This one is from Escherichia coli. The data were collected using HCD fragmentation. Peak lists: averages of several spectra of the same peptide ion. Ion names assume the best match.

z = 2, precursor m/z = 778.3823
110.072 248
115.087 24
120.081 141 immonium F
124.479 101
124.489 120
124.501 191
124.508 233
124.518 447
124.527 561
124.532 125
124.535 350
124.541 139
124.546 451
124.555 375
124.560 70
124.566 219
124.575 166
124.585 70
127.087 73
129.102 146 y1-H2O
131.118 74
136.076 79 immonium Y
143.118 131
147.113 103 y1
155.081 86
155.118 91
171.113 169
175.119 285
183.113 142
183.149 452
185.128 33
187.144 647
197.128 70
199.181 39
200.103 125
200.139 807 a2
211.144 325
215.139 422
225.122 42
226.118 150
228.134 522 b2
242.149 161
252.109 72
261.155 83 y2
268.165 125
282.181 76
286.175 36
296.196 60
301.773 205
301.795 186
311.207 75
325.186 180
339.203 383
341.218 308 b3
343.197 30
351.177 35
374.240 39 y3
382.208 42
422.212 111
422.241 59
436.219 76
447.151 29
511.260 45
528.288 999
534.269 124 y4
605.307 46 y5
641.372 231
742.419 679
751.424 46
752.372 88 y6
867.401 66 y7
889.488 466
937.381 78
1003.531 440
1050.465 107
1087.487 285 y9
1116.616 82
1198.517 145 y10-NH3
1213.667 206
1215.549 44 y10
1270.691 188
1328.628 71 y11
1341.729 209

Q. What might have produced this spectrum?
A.
1. NLLQGYDFAC[+57.0215]LNK, secure